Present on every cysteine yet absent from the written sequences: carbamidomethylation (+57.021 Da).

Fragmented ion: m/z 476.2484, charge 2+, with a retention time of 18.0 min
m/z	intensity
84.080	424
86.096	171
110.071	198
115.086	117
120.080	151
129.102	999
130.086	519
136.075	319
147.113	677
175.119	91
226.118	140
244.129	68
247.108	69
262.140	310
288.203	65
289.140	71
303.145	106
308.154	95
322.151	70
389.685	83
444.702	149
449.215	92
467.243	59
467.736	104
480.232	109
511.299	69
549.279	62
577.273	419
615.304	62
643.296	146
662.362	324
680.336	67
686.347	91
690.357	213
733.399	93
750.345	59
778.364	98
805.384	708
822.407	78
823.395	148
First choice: YREQLDK
Assignment confidence: almost certain
Other contenders: -
Modified residues: none; Elemental formula: C41H66N12O14; Precursor mass error: +0.1 ppm; Bond coverage: 4 of 6; Protein: Leucine--tRNA ligase (leuS, A0A2M8MBA4); Species: Prevotella intermedia; Precursor neutral mass: 950.482 Da
Ion assignments: 84.08 is imm. K-NH3 | 86.10 is imm. L/I | 129.10 is y(1)-H2O+ | 130.09 is y(1)-NH3+ | 136.08 is imm. Y | 147.11 is y(1)+ | 244.13 is y(2)-H2O+ | 262.14 is y(2)+ | 289.14 is b(4)++ | 303.15 is b(2)-NH3+ | 308.15 is y(5)-NH3++ | 449.22 is b(3)+ | 467.24 is precursor-H2O++ | 467.74 is precursor-NH3++ | 549.28 is a(4)+ | 577.27 is b(4)+ | 615.30 is y(5)-NH3+ | 662.36 is a(5)+ | 690.36 is b(5)+ | 805.38 is b(6)+

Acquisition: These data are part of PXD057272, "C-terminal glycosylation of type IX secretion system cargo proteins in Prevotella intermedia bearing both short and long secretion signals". Origin (species): Prevotella intermedia ATCC 25611 = DSM 20706. Sample conditions: strain: ATCC 25611; medium: brain-heart infusion and tryptic soy broth with hemin, vitamin K and cysteine; time: 24 h growth. The protease used was trypsin. The experiment used Orbitrap Fusion Lumos as its mass spectrometer.